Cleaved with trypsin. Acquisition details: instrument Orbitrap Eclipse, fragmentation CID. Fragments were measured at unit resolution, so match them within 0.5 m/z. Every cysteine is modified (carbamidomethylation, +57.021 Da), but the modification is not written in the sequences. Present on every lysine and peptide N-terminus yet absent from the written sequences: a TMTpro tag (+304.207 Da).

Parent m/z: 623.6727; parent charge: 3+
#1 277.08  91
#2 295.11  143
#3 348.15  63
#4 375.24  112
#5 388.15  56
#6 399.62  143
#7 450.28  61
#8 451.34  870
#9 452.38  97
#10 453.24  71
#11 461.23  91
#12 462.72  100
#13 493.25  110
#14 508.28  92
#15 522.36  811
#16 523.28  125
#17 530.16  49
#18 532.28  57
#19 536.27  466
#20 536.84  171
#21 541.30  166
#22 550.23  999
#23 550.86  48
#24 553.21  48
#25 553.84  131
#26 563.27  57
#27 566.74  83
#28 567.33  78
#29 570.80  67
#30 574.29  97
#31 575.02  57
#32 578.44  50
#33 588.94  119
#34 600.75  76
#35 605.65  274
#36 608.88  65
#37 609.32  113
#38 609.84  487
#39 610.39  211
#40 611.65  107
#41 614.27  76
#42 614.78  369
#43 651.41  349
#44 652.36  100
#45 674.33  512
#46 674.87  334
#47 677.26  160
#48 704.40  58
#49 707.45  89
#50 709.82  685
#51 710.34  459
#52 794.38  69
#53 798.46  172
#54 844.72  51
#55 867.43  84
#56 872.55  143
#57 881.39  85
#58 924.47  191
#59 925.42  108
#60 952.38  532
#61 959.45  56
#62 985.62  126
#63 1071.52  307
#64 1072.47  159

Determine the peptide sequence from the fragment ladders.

For the precursor at m/z 623.6727 in charge state 3+, the neutral mass is 1867.996 Da.

y ions in order from the C-terminus, measured from water plus a proton (19.018):
y1 451.34: +432.32 = K(+304.21)
y2 522.36: +71.02 = A
y3 651.41: +129.05 = E
y4 798.46: +147.05 = F
Step from the final y ion to the whole peptide (MH+): 1070.54 = an unresolved gap

b series, read from the N-terminus, beginning at a proton (1.007):
b? 704.40: +703.39 = an unresolved gap
b? 867.43: +163.03 = Y
b? 924.47: +57.04 = G
b? 1071.52: +147.05 = F

That gives <gap 703.39>YGFFEAK; these steps do not settle the rest.

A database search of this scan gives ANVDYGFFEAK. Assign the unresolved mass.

- [+304.2071]-ANVD: calculated 703.383, observed 703.39
Peptide mass: 1867.997 Da (calculated).

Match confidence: 99%
Labelled peaks: 451.34 [y1], 522.36 [y2], 651.41 [y3], 798.46 [y4], 704.40 [b4], 867.43 [b5], 924.47 [b6], 462.72 [b6^2], 1071.52 [b7], 536.27 [b7^2], 609.84 [b8^2], 674.33 [b9^2], 709.82 [b10^2], 574.29 [y7-H2O^2], 452.38 [y1 13C], 523.28 [y2 13C], 652.36 [y3 13C], 925.42 [b6 13C], 1072.47 [b7 13C]